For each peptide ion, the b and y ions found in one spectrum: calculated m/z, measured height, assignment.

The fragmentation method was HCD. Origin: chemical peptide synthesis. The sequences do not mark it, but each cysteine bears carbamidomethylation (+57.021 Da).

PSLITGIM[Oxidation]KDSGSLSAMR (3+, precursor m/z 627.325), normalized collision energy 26
1) 175.119=0.08 y1
2) 185.092=0.29 b2
3) 298.176=0.36 b3
4) 411.260=0.17 b4
5) 464.229=0.17 y4
6) 526.264=0.04 y10²⁺
7) 536.789=0.13 b10²⁺
8) 577.313=0.13 y5
9) 580.305=0.05 b11²⁺
10) 599.781=0.17 y11²⁺
11) 608.816=0.04 b12²⁺
12) 652.332=0.06 b13²⁺
13) 656.323=0.06 y12²⁺
14) 664.345=0.05 y6
15) 684.834=0.45 y13²⁺
16) 721.366=0.27 y7
17) 735.358=1.00 y14²⁺
18) 791.900=0.62 y15²⁺
19) 808.398=0.16 y8
20) 848.442=0.51 y16²⁺
21) 891.958=0.68 y17²⁺
22) 923.425=0.20 y9
23) 1051.520=0.06 y10

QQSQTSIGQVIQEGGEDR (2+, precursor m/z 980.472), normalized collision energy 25
1) 175.119=0.09 y1
2) 257.124=0.18 b2
3) 290.146=0.08 y2
4) 344.156=0.09 b3
5) 419.188=0.03 y3
6) 472.215=0.06 b4
7) 476.210=0.08 y4
8) 533.231=0.36 y5
9) 573.263=0.07 b5
10) 650.828=0.02 y12²⁺
11) 660.295=0.04 b6
12) 662.274=0.34 y6
13) 744.868=0.02 y14²⁺
14) 773.379=0.11 b7
15) 790.333=0.51 y7
16) 808.897=0.02 y15²⁺
17) 830.400=0.03 b8
18) 852.413=0.03 y16²⁺
19) 903.417=0.47 y8
20) 916.443=0.02 y17²⁺
21) 958.459=0.04 b9
22) 1002.485=0.27 y9
23) 1057.527=0.07 b10
24) 1130.544=0.13 y10
25) 1170.611=0.06 b11
26) 1187.565=1.00 y11
27) 1300.649=0.22 y12
28) 1387.681=0.26 y13
29) 1427.713=0.03 b13
30) 1488.729=0.17 y14
31) 1616.787=0.04 y15
32) 1703.819=0.16 y16

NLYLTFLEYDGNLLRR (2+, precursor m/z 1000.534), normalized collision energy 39
1) 175.119=0.75 y1
2) 228.134=1.00 b2
3) 391.198=0.94 b3
4) 504.282=0.10 b4
5) 728.453=0.56 y6
6) 843.480=0.12 y7
7) 1248.670=0.08 y10